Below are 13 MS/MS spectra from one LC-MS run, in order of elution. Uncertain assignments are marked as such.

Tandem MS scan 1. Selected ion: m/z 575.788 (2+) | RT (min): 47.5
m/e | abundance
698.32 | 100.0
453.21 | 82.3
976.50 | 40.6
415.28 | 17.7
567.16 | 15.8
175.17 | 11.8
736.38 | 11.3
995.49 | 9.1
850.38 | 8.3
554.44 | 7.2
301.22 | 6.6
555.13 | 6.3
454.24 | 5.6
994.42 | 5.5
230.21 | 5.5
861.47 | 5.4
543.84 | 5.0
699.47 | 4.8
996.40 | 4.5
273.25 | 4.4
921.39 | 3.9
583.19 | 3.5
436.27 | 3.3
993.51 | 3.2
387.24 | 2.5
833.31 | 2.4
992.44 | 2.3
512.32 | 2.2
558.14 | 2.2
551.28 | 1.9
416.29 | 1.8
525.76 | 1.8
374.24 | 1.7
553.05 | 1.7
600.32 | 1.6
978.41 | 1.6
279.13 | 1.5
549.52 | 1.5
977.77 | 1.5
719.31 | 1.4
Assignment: [+229.1629]-ANPADYDR, probability 99%
Cleavage: one end was not made by the enzyme
Annotation: 175.17 is y1; 273.25 is a1; 301.22 is b1; 387.24 is a2; 415.28 is b2; 416.29 is b2 iso1; 436.27 is y3-NH3; 453.21 is y3; 454.24 is y3 iso1; 512.32 is b3; 698.32 is b5; 699.47 is b5 iso1; 736.38 is y6; 850.38 is y7; 861.47 is b6; 976.50 is b7

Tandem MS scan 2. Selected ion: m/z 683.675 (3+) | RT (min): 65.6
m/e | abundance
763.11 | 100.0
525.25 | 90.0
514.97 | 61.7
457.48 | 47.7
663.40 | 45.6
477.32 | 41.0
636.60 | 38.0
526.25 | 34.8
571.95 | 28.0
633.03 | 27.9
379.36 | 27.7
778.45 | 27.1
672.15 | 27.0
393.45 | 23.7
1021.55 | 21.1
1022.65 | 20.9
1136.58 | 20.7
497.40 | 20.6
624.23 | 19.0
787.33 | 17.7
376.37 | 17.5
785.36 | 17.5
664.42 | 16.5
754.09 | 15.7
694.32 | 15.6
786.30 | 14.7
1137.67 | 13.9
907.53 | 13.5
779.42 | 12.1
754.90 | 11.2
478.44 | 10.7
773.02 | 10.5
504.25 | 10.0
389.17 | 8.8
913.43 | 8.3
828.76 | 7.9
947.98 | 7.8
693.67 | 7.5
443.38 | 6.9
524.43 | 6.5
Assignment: [+229.1629]-TGHPYQN[+0.9840]NEDWTK[+229.1629], probability 85%; or [+229.1629]-TGHPYQNN[+0.9840]EDWTK[+229.1629], probability 15%
From protein: E3 ubiquitin-protein ligase HERC2 (PAPYR_6903, A0ABQ8UH86)
Location: 642-654
Taxon: Paratrimastix pyriformis
Annotation for the leading candidate: 376.37 is y1; 393.45 is b5^2+; 457.48 is b6^2+; 477.32 is y2; 478.44 is y2 iso1; 497.40 is a3; 514.97 is b7^2+; 525.25 is b3; 526.25 is b3 iso1; 571.95 is b8^2+; 633.03 is y8^2+; 636.60 is b9^2+; 663.40 is y3; 664.42 is y3 iso1; 693.67 is b10^2+; 754.09 is y10-H2O^2+; 763.11 is y10^2+; 778.45 is y4; 779.42 is y4 iso1; 785.36 is b5; 787.33 is b11^2+; 907.53 is y5; 913.43 is b6; 1021.55 is y6; 1136.58 is y7; 1137.67 is y7 iso1

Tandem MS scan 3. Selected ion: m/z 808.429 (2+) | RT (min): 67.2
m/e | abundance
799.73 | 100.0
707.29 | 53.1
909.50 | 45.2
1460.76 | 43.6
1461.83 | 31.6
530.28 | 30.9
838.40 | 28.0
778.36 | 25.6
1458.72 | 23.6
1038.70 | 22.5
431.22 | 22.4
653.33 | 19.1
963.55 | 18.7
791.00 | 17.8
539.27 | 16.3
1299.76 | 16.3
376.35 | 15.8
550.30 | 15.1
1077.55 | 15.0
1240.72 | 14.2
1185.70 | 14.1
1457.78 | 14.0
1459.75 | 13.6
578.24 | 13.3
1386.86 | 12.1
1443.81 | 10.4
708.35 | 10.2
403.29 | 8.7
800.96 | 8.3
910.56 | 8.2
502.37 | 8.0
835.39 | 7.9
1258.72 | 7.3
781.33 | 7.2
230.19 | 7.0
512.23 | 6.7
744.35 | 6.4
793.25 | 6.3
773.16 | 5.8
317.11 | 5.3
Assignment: [+229.1629]-SNFEAGQNYK[+229.1629], probability 99%
From protein: isoleucine--tRNA ligase (PAPYR_809, A0ABQ8UWE3)
Location: 193-202
Taxon: Paratrimastix pyriformis
Cleavage: one end was not made by the enzyme
Annotation: 317.11 is b1; 376.35 is y1; 403.29 is a2; 431.22 is b2; 539.27 is y2; 550.30 is a3; 578.24 is b3; 653.33 is y3; 707.29 is b4; 708.35 is b4 iso1; 778.36 is b5; 781.33 is y4; 799.73 is parent-H2O^2+; 835.39 is b6; 838.40 is y5; 909.50 is y6; 910.56 is y6 iso1; 963.55 is b7; 1038.70 is y7; 1077.55 is b8; 1185.70 is y8; 1240.72 is b9; 1299.76 is y9

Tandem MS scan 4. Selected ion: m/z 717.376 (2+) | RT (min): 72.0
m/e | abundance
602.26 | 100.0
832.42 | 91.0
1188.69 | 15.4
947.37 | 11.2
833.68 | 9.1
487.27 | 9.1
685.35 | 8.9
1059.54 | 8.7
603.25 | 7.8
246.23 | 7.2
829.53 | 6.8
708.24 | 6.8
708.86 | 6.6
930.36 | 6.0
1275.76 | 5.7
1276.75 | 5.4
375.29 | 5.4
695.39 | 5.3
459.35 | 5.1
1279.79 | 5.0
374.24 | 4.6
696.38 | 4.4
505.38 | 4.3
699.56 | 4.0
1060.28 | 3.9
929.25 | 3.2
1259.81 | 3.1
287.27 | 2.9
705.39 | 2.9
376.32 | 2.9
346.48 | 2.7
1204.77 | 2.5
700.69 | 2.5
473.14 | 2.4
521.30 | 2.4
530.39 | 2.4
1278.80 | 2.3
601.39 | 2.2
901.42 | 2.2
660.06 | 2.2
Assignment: [+229.1629]-GSLN[+0.9840]GGLTEEAR, probability 99%
From protein: G-protein coupled receptors family 2 profile 2 domain-containing protein (PAPYR_4663, A0ABQ8UM65)
Location: 318-329
Taxon: Paratrimastix pyriformis
Annotation: 246.23 is y2; 287.27 is b1; 374.24 is b2; 375.29 is y3; 459.35 is a3; 487.27 is b3; 602.26 is b4; 603.25 is b4 iso1; 829.53 is b7; 832.42 is y8; 947.37 is y9; 1059.54 is b9; 1188.69 is b10; 1259.81 is b11

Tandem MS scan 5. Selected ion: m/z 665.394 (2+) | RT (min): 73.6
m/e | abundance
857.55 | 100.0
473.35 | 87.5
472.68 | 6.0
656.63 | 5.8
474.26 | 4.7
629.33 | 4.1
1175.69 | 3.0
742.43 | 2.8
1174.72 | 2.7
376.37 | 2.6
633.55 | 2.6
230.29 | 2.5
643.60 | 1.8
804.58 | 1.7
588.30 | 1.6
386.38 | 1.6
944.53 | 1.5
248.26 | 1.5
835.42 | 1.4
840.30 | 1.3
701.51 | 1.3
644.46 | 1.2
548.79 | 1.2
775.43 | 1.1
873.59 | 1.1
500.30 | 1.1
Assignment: [+229.1629]-GVNQ[+0.9840]LDPK[+229.1629], probability 95%; or [+229.1629]-GVN[+0.9840]QLDPK[+229.1629], probability 5%
From protein: Multisubstrate pseudouridine synthase 7 (PAPYR_1242, A0ABQ8USG0)
Location: 734-741
Taxon: Paratrimastix pyriformis
Annotation for the leading candidate: 376.37 is y1; 472.68 is y6^2+; 473.35 is y2; 474.26 is y2 iso1; 629.33 is b4; 656.63 is parent-H2O^2+; 742.43 is b5; 857.55 is b6

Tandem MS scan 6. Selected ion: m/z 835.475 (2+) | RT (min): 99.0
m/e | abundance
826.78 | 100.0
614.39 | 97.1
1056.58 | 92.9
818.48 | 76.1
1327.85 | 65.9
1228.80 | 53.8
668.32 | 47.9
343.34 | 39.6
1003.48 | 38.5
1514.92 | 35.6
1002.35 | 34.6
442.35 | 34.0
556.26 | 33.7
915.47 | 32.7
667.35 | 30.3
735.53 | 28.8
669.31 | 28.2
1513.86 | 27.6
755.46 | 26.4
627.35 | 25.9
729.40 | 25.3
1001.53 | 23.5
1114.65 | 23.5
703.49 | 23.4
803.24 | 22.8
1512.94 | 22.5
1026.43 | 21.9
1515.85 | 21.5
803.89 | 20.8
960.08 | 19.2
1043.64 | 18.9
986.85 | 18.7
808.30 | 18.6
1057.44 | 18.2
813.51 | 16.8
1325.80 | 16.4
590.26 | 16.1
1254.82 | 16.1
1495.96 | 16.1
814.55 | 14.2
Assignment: [+229.1629]-LVNAQGEDVVAGIR, probability 99%
Cleavage: one end was not made by the enzyme
Annotation: 343.34 is b1; 442.35 is b2; 556.26 is b3; 614.39 is y6; 627.35 is b4; 729.40 is y7; 755.46 is b5; 826.78 is parent-H2O^2+; 915.47 is y9; 1043.64 is y10; 1056.58 is b8; 1057.44 is b8 iso1; 1114.65 is y11; 1228.80 is y12; 1254.82 is b10; 1325.80 is b11; 1327.85 is y13; 1495.96 is b13

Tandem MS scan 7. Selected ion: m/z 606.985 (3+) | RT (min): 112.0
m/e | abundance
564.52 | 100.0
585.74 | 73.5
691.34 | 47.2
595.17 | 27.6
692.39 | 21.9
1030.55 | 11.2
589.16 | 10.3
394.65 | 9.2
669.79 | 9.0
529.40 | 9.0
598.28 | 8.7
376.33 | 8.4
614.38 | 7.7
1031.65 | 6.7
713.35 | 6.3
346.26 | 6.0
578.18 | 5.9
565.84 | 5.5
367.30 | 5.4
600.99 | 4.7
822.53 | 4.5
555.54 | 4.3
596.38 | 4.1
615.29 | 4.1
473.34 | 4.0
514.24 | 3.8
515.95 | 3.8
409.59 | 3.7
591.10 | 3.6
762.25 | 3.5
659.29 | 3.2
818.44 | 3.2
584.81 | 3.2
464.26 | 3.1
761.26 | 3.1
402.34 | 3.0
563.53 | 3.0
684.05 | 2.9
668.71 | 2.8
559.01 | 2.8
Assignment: [+229.1629]-AYNLPPGDFPDINR as its M+1 isotope, probability 99%
From protein: Spectrin beta chain (PAPYR_6314, A0ABQ8UGY5)
Location: 15-28
Taxon: Paratrimastix pyriformis
Annotation: 394.65 is b5^2+; 402.34 is y3; 464.26 is b2; 515.95 is y9^2+; 529.40 is b8^2+; 564.52 is y10^2+; 578.18 is b3; 614.38 is y5; 615.29 is y5 iso1; 691.34 is b4; 692.39 is b4 iso1; 761.26 is y6; 822.53 is b13^2+; 1030.55 is y9; 1031.65 is y9 iso1

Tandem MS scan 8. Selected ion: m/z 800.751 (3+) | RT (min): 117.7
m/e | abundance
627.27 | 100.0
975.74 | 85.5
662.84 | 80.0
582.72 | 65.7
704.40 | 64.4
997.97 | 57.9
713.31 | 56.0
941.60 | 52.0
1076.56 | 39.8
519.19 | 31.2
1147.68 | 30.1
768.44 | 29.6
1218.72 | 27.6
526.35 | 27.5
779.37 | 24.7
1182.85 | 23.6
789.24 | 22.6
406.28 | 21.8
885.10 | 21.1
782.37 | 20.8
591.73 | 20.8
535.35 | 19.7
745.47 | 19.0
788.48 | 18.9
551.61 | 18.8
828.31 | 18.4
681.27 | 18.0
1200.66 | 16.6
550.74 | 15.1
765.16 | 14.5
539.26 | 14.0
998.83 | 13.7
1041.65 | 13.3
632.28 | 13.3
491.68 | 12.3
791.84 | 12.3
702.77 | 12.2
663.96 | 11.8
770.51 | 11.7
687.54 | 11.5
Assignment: [+229.1629]-GHDGWVTSLAATN[+0.9840]DLIISGSR, probability 85%
From protein: Guanine nucleotide-binding protein (PAPYR_234, A0ABQ8UVT2)
Location: 19-39
Taxon: Paratrimastix pyriformis
Annotation: 406.28 is y4; 491.68 is b7^2+; 519.19 is y5; 535.35 is b8^2+; 539.26 is b3; 591.73 is b9^2+; 627.27 is b10^2+; 632.28 is y6; 662.84 is b11^2+; 704.40 is b12-H2O^2+; 713.31 is b12^2+; 745.47 is y7; 782.37 is b5; 828.31 is b14^2+; 885.10 is b15^2+; 941.60 is b16^2+; 975.74 is y9; 997.97 is b17^2+; 1041.65 is b18^2+ or a8; 1076.56 is y10; 1147.68 is y11; 1182.85 is b9; 1218.72 is y12

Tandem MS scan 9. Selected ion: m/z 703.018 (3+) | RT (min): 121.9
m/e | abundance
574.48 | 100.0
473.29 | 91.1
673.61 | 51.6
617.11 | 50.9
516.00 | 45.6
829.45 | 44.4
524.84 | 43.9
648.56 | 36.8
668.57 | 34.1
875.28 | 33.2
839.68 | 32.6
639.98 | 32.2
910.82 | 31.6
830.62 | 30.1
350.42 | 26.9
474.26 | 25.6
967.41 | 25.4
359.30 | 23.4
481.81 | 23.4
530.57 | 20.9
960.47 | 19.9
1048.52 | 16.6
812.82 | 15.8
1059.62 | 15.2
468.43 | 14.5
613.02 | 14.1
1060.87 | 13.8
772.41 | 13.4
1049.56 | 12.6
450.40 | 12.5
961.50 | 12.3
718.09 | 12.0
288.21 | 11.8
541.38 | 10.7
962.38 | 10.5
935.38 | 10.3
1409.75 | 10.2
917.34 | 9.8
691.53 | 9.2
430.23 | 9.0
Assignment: [+229.1629]-DVC[+57.0215]DN[+0.9840]TIVMGVNEAALR, probability 90%
From protein: Glyceraldehyde-3-phosphate dehydrogenase (GAPDH3, A0SNX1)
Location: 140-156
Taxon: Paratrimastix pyriformis
Annotation: 288.21 is y2; 359.30 is y3; 430.23 is y4; 468.43 is b6^2+; 524.84 is b7^2+; 530.57 is y10^2+; 541.38 is y5-H2O; 574.48 is b8^2+; 639.98 is b9^2+; 668.57 is b10^2+; 718.09 is b11^2+; 772.41 is y7; 829.45 is y8; 830.62 is y8 iso1; 839.68 is b13^2+; 875.28 is b14^2+; 910.82 is b15^2+; 917.34 is b6-H2O; 935.38 is b6; 960.47 is y9; 961.50 is y9 iso1; 967.41 is b16^2+; 1048.52 is b7; 1049.56 is b7 iso1; 1059.62 is y10

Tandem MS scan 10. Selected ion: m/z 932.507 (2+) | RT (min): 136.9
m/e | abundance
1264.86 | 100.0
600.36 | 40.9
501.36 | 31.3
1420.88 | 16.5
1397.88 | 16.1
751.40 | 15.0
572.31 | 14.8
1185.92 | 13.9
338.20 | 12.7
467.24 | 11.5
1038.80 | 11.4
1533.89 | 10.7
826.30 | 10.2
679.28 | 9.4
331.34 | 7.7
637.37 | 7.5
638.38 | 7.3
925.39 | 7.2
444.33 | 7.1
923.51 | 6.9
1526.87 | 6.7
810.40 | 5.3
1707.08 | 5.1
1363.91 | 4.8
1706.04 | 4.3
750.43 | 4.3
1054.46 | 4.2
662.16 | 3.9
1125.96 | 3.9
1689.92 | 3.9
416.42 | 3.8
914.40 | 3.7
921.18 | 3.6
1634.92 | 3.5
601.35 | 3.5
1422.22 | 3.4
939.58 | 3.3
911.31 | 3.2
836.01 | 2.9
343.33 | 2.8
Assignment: [+229.1629]-TIGVPLEVFPN[+0.9840]EYR, probability 99%
From protein: NAD(P) transhydrogenase, mitochondrial (PAPYR_8461, B0F474)
Location: 536-549
Taxon: Paratrimastix pyriformis
Annotation: 331.34 is b1; 338.20 is y2; 416.42 is a2; 444.33 is b2; 467.24 is y3; 501.36 is b3; 572.31 is a4; 600.36 is b4; 601.35 is b4 iso1; 662.16 is y5-NH3; 679.28 is y5; 810.40 is b6; 826.30 is y6; 923.51 is parent-H2O^2+; 925.39 is y7; 939.58 is b7; 1038.80 is b8; 1054.46 is y8; 1185.92 is b9; 1264.86 is y10; 1363.91 is y11; 1397.88 is b11; 1420.88 is y12; 1526.87 is b12; 1533.89 is y13; 1689.92 is b13

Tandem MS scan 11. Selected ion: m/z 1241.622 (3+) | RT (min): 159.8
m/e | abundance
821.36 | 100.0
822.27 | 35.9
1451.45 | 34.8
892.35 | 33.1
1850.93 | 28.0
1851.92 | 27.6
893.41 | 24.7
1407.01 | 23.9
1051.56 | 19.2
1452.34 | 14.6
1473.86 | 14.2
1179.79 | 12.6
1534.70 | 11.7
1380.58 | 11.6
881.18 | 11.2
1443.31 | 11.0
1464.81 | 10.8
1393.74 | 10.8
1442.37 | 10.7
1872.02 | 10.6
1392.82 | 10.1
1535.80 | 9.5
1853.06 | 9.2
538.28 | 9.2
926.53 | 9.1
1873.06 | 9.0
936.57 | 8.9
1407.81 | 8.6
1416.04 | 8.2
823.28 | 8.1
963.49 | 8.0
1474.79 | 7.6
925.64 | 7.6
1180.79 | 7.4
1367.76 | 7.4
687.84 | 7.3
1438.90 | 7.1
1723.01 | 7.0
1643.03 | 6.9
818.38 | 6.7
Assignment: [+229.1629]-DLAGNELADTYAATSGAPSTIFFDTAAPSVVYTR as its M+1 isotope, probability 85%
From protein: Outer membrane protein (PAPYR_5865, A0ABQ8UGU1)
Location: 13444-13477
Taxon: Paratrimastix pyriformis
Annotation: 538.28 is y4; 818.38 is b14^2+; 821.36 is y7; 822.27 is y7 iso1; 892.35 is y8; 925.64 is b7-NH3; 936.57 is y17^2+; 963.49 is y9; 1179.79 is y11; 1180.79 is y11 iso1; 1380.58 is b25^2+; 1392.82 is b11; 1393.74 is b11 iso1; 1407.01 is b26-H2O^2+; 1416.04 is b26^2+; 1442.37 is b27-H2O^2+; 1451.45 is b27^2+; 1473.86 is y13; 1474.79 is y13 iso1; 1534.70 is b13; 1535.80 is b13 iso1; 1723.01 is b15; 1850.93 is b17; 1851.92 is b17 iso1; 1872.02 is y17; 1873.06 is y17 iso1

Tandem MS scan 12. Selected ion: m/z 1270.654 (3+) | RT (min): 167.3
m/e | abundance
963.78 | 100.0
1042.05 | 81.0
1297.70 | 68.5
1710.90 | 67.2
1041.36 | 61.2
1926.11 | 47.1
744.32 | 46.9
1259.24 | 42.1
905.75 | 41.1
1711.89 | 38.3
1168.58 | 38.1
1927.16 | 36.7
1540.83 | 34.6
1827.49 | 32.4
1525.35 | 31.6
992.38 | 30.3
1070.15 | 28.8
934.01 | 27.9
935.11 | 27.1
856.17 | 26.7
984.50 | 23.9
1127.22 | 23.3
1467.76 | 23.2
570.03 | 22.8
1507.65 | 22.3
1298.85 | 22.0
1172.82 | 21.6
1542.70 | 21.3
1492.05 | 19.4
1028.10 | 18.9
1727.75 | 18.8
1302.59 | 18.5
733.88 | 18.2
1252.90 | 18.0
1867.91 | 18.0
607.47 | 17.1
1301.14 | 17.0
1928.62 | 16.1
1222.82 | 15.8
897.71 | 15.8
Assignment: [+229.1629]-DGQLTPVEVVQAC[+57.0215]SLVGVGIDQPTAM[+15.9949]MMMQK[+229.1629] as its M+2 isotope, probability 45%; or [+229.1629]-DGQLTPVEVVQAC[+57.0215]SLVGVGIDQPTAMM[+15.9949]MMQK[+229.1629] as its M+2 isotope, probability 5%
Annotation for the leading candidate: 733.88 is b12^2+; 744.32 is b5; 897.71 is y5; 963.78 is b16^2+; 992.38 is b17^2+; 1042.05 is b18^2+; 1070.15 is b19^2+; 1168.58 is b9; 1926.11 is b16; 1927.16 is b16 iso1

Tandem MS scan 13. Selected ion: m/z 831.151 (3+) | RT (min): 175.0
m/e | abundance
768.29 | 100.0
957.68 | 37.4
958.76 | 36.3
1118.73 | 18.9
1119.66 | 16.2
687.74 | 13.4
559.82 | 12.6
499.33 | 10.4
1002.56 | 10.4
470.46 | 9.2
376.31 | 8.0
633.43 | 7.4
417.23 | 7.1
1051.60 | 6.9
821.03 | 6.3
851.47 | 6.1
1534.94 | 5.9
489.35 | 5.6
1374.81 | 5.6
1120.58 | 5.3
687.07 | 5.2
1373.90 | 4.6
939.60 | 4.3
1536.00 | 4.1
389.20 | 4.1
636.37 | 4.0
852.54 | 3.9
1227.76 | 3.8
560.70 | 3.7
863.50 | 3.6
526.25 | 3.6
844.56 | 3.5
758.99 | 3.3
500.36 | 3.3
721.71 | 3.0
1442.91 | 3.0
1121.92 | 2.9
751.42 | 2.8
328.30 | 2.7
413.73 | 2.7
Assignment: [+229.1629]-VAVPFTLPN[+0.9840]GFPAVTNFIK[+229.1629], probability 95%
From protein: Strictosidine synthase (PAPYR_8090, A0ABQ8UBE0)
Location: 59-77
Taxon: Paratrimastix pyriformis
Annotation: 376.31 is y1; 470.46 is b7-H2O^2+; 489.35 is y2; 499.33 is b3; 500.36 is b3 iso1; 559.82 is y8^2+; 633.43 is y9^2+; 636.37 is y3; 687.74 is b11^2+; 758.99 is y12-H2O^2+; 768.29 is y12^2+; 821.03 is b14^2+; 844.56 is b6; 851.47 is y5; 852.54 is y5 iso1; 957.68 is b7; 1118.73 is y8; 1119.66 is y8 iso1; 1373.90 is b11; 1534.94 is y12; 1536.00 is y12 iso1

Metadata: This one is from Paratrimastix pyriformis. Sample conditions: material: cells; tmt channels: differential centrifugation subcellular fractions (LOPIT). The enzyme used for digestion was trypsin. Setup: Orbitrap Fusion, CID. Fragment tolerance: 0.5 m/z.